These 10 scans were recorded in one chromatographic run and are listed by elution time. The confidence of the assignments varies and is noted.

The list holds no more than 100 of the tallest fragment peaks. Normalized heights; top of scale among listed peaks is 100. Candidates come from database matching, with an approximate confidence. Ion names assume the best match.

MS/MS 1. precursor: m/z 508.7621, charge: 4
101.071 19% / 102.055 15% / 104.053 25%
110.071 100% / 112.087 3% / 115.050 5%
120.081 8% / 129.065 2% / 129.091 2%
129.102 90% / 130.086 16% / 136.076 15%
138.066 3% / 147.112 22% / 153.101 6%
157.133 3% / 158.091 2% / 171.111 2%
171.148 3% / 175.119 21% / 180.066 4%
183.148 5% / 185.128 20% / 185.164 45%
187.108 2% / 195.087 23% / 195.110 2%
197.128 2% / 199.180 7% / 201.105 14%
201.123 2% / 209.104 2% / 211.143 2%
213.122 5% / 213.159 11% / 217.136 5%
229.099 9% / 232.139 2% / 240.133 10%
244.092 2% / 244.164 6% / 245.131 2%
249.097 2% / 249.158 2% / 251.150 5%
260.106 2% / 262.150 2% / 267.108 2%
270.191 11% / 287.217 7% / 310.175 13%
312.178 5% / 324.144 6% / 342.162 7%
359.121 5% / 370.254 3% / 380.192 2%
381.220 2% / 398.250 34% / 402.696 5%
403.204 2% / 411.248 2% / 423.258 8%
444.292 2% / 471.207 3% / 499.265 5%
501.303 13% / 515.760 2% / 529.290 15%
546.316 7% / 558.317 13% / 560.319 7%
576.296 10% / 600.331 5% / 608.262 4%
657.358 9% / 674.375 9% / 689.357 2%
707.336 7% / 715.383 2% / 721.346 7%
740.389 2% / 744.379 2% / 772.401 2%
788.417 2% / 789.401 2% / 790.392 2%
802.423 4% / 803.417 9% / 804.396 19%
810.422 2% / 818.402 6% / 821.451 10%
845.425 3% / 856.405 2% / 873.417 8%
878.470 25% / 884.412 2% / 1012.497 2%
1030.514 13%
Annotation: 147.112: y1 +K, 310.175: y2 +Y, 423.258: y3 +L, 560.319: y4 +H, 689.357: y5 +E, 818.402: y6 +E, 1030.514: y8 +P(ox)V, 515.760: y8++, 270.191: b2 +RL, 398.250: b3 +Q, 529.290: b4 +M, 657.358: b5 +Q, 744.379: b6 +S, 873.417: b7 +E, 129.102: y1-H2O, 130.086: y1-NH3, 1012.497: y8-H2O, 381.220: b3-NH3, 856.405: b7-NH3, 370.254: a3, 845.425: a7, 342.162: P(ox)VE internal, 380.192: EHL internal, 471.207: P(ox)VEE internal, 608.262: P(ox)VEEH internal, 721.346: P(ox)VEEHL internal, 101.071: Imm-Q, 102.055: Imm-E, 104.053: Imm-M, 110.071: Imm-H, 112.087: Imm-R-NH3, 136.076: Imm-Y
What it could be:
- RLQMQSEKP(ox)VEEHLYK as its M+1 isotope (prob. 99%)
Molecular formula: C88H143N25O28S
Matched intensity: 52%
Backbone bonds with an ion: 13 of 15

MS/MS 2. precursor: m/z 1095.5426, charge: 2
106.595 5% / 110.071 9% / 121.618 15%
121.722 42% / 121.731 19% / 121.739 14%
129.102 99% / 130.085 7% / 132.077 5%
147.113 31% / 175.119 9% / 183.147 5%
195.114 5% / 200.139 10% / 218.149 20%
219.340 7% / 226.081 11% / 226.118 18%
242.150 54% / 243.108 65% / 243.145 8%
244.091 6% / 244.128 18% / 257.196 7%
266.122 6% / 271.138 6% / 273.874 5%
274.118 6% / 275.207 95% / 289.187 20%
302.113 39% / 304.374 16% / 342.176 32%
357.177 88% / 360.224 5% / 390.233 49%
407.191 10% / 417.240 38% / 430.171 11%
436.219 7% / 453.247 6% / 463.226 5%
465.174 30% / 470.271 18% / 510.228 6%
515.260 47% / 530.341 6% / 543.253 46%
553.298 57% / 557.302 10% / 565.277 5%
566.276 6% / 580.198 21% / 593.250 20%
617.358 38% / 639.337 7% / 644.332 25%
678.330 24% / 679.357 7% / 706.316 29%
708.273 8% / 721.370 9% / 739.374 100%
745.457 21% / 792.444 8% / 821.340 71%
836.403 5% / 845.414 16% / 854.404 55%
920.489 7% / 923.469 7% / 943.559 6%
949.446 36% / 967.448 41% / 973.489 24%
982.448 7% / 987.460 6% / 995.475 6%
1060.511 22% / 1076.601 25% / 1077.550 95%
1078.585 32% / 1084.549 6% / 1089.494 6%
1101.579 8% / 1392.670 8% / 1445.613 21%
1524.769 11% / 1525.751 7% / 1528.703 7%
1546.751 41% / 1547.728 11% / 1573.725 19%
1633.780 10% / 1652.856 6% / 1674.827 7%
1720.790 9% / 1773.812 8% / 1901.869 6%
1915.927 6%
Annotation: 147.113: y1 +K, 218.149: y2 +A, 289.187: y3 +A, 360.224: y4 +A, 417.240: y5 +G, 617.358: y7 +SI, 995.475: y11, 1392.670: y16, 1546.751: y18 +PG, 1633.780: y19 +S, 1720.790: y20 +S, 243.145: b2 +KN, 470.271: b4 +QV, 557.302: b5 +S, 644.332: b6 +S, 1573.725: b17, 1773.812: b19 +SI, 1901.869: b21 +GA, 129.102: y1-H2O, 130.085: y1-NH3, 200.139: y2-H2O, 226.118: b2-NH3, 453.247: b4-NH3
What it could be:
- KNQVSSPGPAASAPSGDSIGAAAK with a sodium ion in place of a proton (+21.982 Da); the site is not settled (prob. 90%)

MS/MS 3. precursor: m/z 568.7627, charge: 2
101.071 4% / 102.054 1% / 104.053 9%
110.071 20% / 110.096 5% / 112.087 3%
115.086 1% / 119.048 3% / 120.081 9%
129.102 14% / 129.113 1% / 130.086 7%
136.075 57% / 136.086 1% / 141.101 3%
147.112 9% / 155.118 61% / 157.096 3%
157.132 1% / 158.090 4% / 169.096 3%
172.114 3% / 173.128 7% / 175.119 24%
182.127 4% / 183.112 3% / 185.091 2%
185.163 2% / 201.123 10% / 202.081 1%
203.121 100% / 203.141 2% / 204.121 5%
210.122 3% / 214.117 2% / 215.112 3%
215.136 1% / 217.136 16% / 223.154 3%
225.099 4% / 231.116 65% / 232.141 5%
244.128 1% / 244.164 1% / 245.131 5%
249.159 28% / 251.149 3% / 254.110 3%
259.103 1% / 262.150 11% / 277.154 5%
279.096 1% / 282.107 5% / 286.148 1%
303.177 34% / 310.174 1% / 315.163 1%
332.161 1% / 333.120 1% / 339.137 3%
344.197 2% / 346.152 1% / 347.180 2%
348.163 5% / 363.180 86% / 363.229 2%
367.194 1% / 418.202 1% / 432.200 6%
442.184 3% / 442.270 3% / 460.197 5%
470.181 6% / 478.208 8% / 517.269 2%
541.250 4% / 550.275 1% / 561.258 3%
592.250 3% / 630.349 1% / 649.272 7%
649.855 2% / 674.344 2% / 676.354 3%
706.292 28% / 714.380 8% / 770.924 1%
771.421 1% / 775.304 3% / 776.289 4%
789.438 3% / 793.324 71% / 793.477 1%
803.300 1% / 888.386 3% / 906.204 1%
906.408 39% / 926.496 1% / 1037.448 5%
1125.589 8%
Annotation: 175.119: y1 +R, 232.141: y2 +G, 363.180: y3 +M, 478.208: y4 +N(deam), 592.250: y5 +N, 649.272: y6 +G, 706.292: y7 +G, 793.324: y8 +S, 906.408: y9 +I, 1037.448: y10 +M, 231.116: b2 +VM, 344.197: b3 +I, 158.090: y1-NH3, 215.112: y2-NH3, 346.152: y3-NH3, 460.197: y4-H2O, 203.121: a2, 173.128: IS-CO internal, 183.112: IS-H2O internal, 201.123: IS internal, 202.081: SGG internal, 217.136: MI-CO internal, 245.131: MI internal, 315.163: ISGG internal, 332.161: MIS internal, 104.053: Imm-M, 112.087: Imm-R-NH3, 129.113: Imm-R
What it could be:
- VMISGGNN(deam)MGR (prob. 98%)
Molecular formula: C44H77N15O16S2
Matched intensity: 55%
Backbone bonds with an ion: 10 of 10

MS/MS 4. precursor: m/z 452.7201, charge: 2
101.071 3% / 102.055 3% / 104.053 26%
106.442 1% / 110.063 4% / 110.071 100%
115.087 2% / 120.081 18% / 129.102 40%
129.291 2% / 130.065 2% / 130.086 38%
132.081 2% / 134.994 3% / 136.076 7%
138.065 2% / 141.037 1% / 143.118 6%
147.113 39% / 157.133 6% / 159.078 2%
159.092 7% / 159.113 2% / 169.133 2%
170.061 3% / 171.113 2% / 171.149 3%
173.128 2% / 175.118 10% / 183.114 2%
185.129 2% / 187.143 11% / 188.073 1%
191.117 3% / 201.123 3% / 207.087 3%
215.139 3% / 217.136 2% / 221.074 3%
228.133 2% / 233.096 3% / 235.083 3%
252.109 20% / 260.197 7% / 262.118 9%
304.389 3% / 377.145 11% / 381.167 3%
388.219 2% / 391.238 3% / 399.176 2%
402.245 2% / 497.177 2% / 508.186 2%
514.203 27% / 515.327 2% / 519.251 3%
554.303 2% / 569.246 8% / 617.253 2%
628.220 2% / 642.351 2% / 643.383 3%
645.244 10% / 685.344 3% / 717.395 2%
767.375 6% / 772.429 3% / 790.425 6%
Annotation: 147.113: y1 +K, 260.197: y2 +L, 391.238: y3 +M, 767.375: y6 +NFN(deam), 252.109: b2 +HN, 399.176: b3 +F, 514.203: b4 +N(deam), 645.244: b5 +M, 129.102: y1-H2O, 130.086: y1-NH3, 235.083: b2-NH3, 381.167: b3-H2O, 497.177: b4-NH3, 628.220: b5-NH3, 617.253: a5, 262.118: NF internal, 377.145: NFN(deam) internal, 508.186: NFN(deam)M internal, 104.053: Imm-M, 110.071: Imm-H, 120.081: Imm-F
What it could be:
- HNFN(deam)MLK (prob. 99%)
Molecular formula: C40H61N11O11S
Matched intensity: 71%
Backbone bonds with an ion: 6 of 6

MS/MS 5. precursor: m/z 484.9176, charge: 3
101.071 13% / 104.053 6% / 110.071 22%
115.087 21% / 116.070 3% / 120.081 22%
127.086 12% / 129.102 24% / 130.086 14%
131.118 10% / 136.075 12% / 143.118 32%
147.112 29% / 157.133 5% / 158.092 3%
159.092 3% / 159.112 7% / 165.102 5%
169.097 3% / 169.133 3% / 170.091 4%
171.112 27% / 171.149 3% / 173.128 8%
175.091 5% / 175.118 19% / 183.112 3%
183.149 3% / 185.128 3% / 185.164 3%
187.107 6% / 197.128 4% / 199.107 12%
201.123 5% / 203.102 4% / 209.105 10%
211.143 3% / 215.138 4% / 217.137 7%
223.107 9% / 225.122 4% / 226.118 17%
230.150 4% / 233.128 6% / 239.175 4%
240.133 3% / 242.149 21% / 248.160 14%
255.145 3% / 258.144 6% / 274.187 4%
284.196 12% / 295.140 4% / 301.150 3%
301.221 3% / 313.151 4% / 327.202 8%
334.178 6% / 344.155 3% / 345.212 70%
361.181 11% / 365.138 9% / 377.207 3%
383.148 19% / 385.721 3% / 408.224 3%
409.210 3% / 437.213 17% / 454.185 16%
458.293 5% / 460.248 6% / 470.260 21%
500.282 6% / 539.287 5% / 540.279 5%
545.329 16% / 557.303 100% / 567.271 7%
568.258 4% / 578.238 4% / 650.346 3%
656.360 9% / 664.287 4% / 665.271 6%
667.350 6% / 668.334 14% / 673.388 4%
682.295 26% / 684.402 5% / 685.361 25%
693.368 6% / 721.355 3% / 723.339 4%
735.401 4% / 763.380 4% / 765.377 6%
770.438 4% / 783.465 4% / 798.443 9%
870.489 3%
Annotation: 147.112: y1 +K, 248.160: y2 +T, 345.212: y3 +P, 458.293: y4 +I, 545.329: y5 +S, 673.388: y6 +Q, 770.438: y7 +P, 385.721: y7++, 383.148: b3 +NMH, 454.185: b4 +A, 567.271: b5 +L, 682.295: b6 +D, 129.102: y1-H2O, 130.086: y1-NH3, 230.150: y2-H2O, 116.070: y2-NH3++, 327.202: y3-H2O, 656.360: y6-NH3, 377.207: y7-NH3++, 365.138: b3-H2O, 664.287: b6-H2O, 665.271: b6-NH3, 295.140: PQS-H2O internal, 313.151: PQS internal, 437.213: HALD internal, 101.071: Imm-Q, 104.053: Imm-M, 110.071: Imm-H
What it could be:
- NMHALDPQSIPTK as its M+1 isotope (prob. 99%)
Molecular formula: C62H102N18O20S
Matched intensity: 36%
Backbone bonds with an ion: 10 of 12

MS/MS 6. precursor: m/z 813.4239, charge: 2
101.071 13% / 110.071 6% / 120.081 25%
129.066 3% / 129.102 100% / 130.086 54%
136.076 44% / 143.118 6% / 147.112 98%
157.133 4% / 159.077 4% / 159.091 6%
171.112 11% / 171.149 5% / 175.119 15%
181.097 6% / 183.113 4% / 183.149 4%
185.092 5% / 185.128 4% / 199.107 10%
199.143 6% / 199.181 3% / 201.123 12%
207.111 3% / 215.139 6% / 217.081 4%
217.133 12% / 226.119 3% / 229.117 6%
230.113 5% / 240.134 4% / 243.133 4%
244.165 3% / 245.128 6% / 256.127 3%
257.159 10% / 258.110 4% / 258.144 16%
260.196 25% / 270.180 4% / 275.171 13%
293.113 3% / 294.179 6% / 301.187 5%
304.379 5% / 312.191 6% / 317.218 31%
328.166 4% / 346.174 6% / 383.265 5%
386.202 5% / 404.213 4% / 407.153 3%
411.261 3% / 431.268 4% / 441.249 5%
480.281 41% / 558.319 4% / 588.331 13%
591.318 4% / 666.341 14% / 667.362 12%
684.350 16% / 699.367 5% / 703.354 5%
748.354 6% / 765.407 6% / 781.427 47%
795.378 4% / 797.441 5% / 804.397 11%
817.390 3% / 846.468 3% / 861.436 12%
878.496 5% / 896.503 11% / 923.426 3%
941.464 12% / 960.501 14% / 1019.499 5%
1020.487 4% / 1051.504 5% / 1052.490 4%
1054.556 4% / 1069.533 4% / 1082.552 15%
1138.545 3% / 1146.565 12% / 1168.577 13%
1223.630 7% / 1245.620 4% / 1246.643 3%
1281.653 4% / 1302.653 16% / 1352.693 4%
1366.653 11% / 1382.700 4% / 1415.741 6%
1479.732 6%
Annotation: 147.112: y1 +K, 260.196: y2 +L, 317.218: y3 +G, 480.281: y4 +Y, 666.341: y6 +GE, 765.407: y7 +V, 878.496: y8 +I, 699.367: y12++, 229.117: b2 +LD, 748.354: b6, 861.436: b7 +I, 960.501: b8 +V, 1146.565: b10 +GE, 1366.653: b12 +YG, 1479.732: b13 +L, 129.102: y1-H2O, 130.086: y1-NH3, 591.318: y5-H2O, 684.350: b6-CH4SO, 797.441: b7-CH4SO, 896.503: b8-CH4SO, 1302.653: b12-CH4SO, 1415.741: b13-CH4SO, 201.123: a2, 781.427: precursor-CH4SO++, 270.180: IVG internal, 407.153: GEYG internal, 136.076: Imm-Y
What it could be:
- LDSE(me)M(ox)K(me)IVGEYGLK (prob. 85%)
Molecular formula: C72H120N16O24S
Matched intensity: 58%
Backbone bonds with an ion: 8 of 13

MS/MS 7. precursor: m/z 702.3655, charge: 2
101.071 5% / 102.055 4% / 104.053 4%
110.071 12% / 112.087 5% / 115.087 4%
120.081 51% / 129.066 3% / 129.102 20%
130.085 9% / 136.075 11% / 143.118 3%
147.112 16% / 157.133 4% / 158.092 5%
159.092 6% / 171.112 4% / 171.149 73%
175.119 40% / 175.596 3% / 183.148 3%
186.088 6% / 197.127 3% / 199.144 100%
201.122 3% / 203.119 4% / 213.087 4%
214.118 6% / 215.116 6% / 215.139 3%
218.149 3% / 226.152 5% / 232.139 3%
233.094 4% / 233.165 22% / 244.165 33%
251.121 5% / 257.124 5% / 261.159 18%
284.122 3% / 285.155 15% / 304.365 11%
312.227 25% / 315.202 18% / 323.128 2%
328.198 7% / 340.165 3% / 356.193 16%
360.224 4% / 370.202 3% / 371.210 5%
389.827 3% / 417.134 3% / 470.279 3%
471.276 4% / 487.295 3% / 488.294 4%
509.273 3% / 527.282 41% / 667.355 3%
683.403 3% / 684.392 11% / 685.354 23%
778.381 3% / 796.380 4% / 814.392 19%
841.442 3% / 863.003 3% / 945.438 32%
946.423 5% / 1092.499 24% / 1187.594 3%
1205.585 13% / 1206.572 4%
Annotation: none made
What it could be: unassigned

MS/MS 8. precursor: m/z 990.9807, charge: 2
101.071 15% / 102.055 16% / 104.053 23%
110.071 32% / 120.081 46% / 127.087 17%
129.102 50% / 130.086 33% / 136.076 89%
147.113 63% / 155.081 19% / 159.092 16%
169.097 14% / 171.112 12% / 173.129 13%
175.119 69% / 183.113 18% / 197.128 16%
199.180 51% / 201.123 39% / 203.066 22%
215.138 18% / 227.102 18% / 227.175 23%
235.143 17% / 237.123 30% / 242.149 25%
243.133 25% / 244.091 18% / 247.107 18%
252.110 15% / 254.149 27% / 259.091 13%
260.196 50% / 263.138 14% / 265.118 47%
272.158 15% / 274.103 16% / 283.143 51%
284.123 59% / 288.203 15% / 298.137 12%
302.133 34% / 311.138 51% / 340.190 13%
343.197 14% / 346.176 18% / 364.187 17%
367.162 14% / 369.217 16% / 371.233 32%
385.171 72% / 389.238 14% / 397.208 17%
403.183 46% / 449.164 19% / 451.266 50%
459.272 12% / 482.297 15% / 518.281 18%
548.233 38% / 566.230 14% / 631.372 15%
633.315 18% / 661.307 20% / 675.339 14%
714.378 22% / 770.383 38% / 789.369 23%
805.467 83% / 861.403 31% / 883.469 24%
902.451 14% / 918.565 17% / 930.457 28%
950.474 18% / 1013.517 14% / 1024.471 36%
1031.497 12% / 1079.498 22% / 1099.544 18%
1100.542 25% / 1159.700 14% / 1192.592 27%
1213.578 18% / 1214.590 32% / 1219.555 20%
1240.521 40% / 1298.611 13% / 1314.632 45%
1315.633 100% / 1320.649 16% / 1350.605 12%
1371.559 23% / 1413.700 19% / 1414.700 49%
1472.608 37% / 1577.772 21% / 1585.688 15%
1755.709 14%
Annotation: 175.119: y1 +R, 288.203: y2 +L, 451.266: y3 +Y, 770.383: y6 +GFD, 883.469: y7 +L, 1099.544: y9 +SE, 1213.578: y10 +N, 1314.632: y11 +T, 1413.700: y12 +V, 203.066: b2 +SD, 302.133: b3 +V, 403.183: b4 +T, 284.123: b3-H2O, 385.171: b4-H2O, 548.233: b5-H2O, 346.176: VTY-H2O internal, 364.187: VTY internal, 102.055: Imm-E, 120.081: Imm-F, 136.076: Imm-Y, 1100.542: y9 isotope, 1214.590: y10 isotope, 1315.633: y11 isotope, 1414.700: y12 isotope
What it could be:
- SDVTYVTNSELGFDYLR as its M+2 isotope (prob. 99%)
Molecular formula: C88H131N21O31
Matched intensity: 35%
Backbone bonds with an ion: 12 of 16

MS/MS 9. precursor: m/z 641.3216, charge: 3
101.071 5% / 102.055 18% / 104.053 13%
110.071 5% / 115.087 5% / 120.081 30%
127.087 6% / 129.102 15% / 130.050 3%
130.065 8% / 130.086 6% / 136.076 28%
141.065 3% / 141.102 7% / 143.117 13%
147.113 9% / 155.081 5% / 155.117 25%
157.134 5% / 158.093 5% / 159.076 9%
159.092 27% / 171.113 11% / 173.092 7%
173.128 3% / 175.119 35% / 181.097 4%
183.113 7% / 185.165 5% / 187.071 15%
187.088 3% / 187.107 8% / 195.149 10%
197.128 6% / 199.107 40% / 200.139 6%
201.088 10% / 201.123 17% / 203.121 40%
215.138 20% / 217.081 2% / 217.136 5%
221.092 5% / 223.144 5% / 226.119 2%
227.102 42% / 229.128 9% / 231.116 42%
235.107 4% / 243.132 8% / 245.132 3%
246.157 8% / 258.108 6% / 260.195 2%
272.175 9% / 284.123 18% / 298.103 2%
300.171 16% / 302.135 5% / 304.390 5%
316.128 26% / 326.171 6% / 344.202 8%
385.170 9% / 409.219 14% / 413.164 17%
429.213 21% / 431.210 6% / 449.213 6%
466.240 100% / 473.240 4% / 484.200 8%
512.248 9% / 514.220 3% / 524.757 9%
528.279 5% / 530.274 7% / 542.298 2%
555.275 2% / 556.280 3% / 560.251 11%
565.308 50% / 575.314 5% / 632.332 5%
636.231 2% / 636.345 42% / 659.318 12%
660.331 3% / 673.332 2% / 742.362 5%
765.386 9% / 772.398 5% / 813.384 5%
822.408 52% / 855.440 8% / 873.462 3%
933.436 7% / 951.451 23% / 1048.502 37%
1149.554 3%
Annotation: 175.119: y1 +R, 246.157: y2 +A, 409.219: y3 +Y, 466.240: y4 +G, 565.308: y5 +V, 636.345: y6 +A, 765.386: y7 +E, 822.408: y8 +G, 951.451: y9 +E, 1048.502: y10 +P, 524.757: y10++, 1149.554: y11 +T, 231.116: b2 +VM, 344.202: b3 +I, 530.274: b4 +W, 659.318: b5 +E, 772.398: b6 +L, 158.093: y1-NH3, 229.128: y2-NH3, 449.213: y4-NH3, 933.436: y9-H2O, 855.440: b7-H2O, 203.121: a2, 143.117: AV-CO internal, 159.076: EG-CO internal, 171.113: AV internal, 173.092: EA-CO internal, 181.097: TP-H2O internal, 187.071: EG internal, 197.128: LT-H2O internal, 199.107: TP internal, 201.088: EA internal, 215.138: LT internal, 217.136: MI-CO internal, 221.092: GY internal, 227.102: PE internal, 235.107: YA internal, 243.132: EL internal, 245.132: MI internal, 258.108: GEA internal, 272.175: IW-CO internal, 284.123: PEG internal, 300.171: IW internal, 316.128: WE internal, 385.170: TPEG internal, 413.164: PEGE internal, 429.213: IWE internal, 431.210: MIW internal, 484.200: PEGEA internal, 542.298: IWEL internal, 560.251: MIWE internal, 102.055: Imm-E, 104.053: Imm-M, 136.076: Imm-Y, 159.092: Imm-W
What it could be:
- VMIWELTPEGEAVGYAR as its M+1 isotope (prob. 99%)
Molecular formula: C87H133N21O26S
Matched intensity: 78%
Backbone bonds with an ion: 15 of 16

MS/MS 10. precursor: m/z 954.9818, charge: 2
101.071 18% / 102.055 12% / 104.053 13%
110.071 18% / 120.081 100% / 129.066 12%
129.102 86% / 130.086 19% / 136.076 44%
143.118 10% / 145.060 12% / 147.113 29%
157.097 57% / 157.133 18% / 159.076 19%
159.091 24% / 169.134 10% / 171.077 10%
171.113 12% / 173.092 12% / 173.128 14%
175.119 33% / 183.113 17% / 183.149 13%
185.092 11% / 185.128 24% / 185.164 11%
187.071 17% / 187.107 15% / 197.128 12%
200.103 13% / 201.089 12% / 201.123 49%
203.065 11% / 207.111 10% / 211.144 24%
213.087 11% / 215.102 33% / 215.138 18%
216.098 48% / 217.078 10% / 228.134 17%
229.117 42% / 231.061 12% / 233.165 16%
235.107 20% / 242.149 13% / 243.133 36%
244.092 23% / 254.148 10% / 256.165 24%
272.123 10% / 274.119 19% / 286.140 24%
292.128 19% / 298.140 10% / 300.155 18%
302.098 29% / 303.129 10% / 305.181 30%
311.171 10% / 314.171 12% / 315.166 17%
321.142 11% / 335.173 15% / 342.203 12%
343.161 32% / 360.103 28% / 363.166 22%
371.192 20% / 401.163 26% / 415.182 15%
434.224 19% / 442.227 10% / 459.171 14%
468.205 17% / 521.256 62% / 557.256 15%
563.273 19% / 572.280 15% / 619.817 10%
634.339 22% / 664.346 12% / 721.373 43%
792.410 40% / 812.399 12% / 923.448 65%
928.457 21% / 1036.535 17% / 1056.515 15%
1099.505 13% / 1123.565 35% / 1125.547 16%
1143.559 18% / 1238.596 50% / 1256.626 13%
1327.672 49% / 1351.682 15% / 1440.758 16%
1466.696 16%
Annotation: 147.113: y1 +K, 305.181: y3 +GT, 434.224: y4 +E, 521.256: y5 +S, 634.339: y6 +I, 721.373: y7 +S, 792.410: y8 +A, 923.448: y9 +M, 1036.535: y10 +I, 1123.565: y11 +S, 1238.596: y12 +N(deam), 1351.682: y13 +L, 1466.696: y14 +D, 157.097: b2 +GV, 256.165: b3 +V, 371.192: b4 +D, 442.227: b5 +A, 557.256: b6 +D, 130.086: y1-NH3, 1099.505: b11-NH3, 129.102: a2, 286.140: VDA internal, 300.155: ADL internal, 302.098: DAD internal, 314.171: VVD internal, 401.163: VDAD internal, 415.182: DADL internal, 102.055: Imm-E, 104.053: Imm-M
What it could be:
- GVVDADLN(deam)SIMASISEGTK as its M+1 isotope (prob. 90%)
Molecular formula: C79H134N20O32S
Matched intensity: 38%
Backbone bonds with an ion: 16 of 18

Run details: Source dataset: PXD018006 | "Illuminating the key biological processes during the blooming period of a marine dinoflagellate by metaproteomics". The analysed material came from Prorocentrum donghaiense. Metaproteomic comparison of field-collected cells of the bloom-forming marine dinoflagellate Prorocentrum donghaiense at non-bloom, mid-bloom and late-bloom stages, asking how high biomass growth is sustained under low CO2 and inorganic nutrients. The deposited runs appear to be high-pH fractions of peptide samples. Trypsin digestion, Strata-X C18 desalting, high-pH reversed-phase fractionation into 10 fractions, each analysed twice by nano-LC-MS/MS on a Q Exactive HF, data-dependent top-30 acquisition, label-free. Recorded for this sample: material: cells (field phytoplankton); setting: coastal sea, dinoflagellate bloom area; extract: tryptic peptides, high-pH reversed-phase fraction. Peptides were produced with trypsin as the protease. Mass spectrometer: Q Exactive HF. Fragmentation method: HCD.